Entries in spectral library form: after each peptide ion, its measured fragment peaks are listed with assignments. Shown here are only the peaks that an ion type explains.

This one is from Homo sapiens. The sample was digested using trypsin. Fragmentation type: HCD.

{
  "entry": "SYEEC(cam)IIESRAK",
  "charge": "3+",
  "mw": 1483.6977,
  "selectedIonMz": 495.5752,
  "mz_array": [102.056,129.103,130.087,133.043,136.076,147.113,201.124,223.108,231.098,241.082,246.127,251.103,259.093,265.121,274.122,290.081,293.114,352.210,401.113,419.124,461.284,488.767,544.281,553.291,572.317,590.327,608.805,617.810,699.341,703.411,816.496,976.533],
  "intensity_array": [47,130,70,78,236,121,37,1000,32,39,68,115,45,38,34,37,39,34,152,79,153,108,60,74,36,332,195,260,36,343,102,52],
  "label": ["immonium E","y_1-H2O","y_1-NH3","immonium C(cam)","immonium Y","y_1","y_2-NH3","a_2","int. EE-CO","int. EE-H2O","int. C(cam)I-CO","b_2","int. EE","int. YE-CO","int. C(cam)I","int. EC(cam)","int. YE","y_6²⁺","int. EEC(cam)-H2O","int. EEC(cam)","y_4","y_8²⁺","y_9-H2O²⁺","y_9²⁺","y_5-H2O","y_5","y_10-H2O²⁺","y_10²⁺","y_11²⁺","y_6","y_7","y_8"]
}
Probability: 99%

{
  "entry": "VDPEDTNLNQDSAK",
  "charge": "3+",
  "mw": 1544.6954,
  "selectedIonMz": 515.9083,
  "mz_array": [102.056,129.103,130.087,147.113,187.108,200.140,201.124,215.103,218.150,305.183,342.131,420.211,443.179,531.246,548.269,557.219,645.284,657.791,662.312,666.305,753.313,771.309,775.396,1105.508],
  "intensity_array": [240,665,427,841,661,113,133,641,146,366,740,342,257,219,467,390,255,132,1000,213,152,204,300,114],
  "label": ["immonium E","y_1-H2O","y_1-NH3","y_1","a_2","y_2-H2O","y_2-NH3","b_2","y_2","y_3","int. DPE","y_4","int. PEDT","y_5-NH3","y_5","int. PEDTN","y_6-NH3","y_12-NH3²⁺","y_6","y_12²⁺","b_7-H2O","b_7","y_7","y_10"]
}
Probability: 99%